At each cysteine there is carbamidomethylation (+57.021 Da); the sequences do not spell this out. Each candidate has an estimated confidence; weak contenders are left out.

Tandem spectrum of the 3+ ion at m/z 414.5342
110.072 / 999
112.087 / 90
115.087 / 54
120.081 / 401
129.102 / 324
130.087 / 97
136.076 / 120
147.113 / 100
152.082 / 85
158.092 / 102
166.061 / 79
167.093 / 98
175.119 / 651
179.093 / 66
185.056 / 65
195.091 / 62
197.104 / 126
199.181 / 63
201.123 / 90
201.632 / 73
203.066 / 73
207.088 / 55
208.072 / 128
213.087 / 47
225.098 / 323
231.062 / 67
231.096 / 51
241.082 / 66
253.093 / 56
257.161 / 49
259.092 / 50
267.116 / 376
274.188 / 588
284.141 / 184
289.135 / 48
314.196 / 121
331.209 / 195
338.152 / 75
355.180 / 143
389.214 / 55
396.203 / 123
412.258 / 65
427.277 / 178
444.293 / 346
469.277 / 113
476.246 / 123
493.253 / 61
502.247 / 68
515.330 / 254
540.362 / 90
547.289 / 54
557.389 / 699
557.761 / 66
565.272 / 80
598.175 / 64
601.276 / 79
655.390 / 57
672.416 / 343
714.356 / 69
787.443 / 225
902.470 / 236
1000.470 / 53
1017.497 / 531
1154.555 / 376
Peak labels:
- y1 +R, 175.12
- y4 +LLR, 557.39
- y5 +D, 672.42
- y6 +D, 787.44
- y7 +D, 902.47
- y8 +D, 1017.50
- y9 +H, 1154.56
- b2 +SH, 225.10
- y1-NH3, 158.09
- y2-NH3, 314.20
- y3-NH3, 427.28
- y4-NH3, 540.36
- y5-NH3, 655.39
- y8-NH3, 1000.47
- b2-H2O, 207.09
- a2, 197.10
- internal DD-CO, 203.07
- internal DD, 231.06
- internal HD, 253.09
- imm(H), 110.07
- imm(R-NH3), 112.09
Peptide call: SHDDDDLLRR, firm, 99%
Elemental formula: C49H80N18O20
Precursor mass error: +0.9 ppm
Share of listed intensity explained: 50%
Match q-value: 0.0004
Stretches of unproven order: L7-R9

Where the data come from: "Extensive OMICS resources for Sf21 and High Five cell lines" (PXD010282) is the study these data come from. Organisms in this study: Spodoptera frugiperda and Trichoplusia ni. Experimental condition: strain: Sf21; material: cells; extract: tryptic peptides, high pH reversed-phase prefractionated; method: MaxQuant Andromeda peak list, HCD FTMS. Digestion of the proteins employed trypsin. These are deconvoluted peaks, so an ion of higher charge, the precursor included, can appear at its 1+ m/z.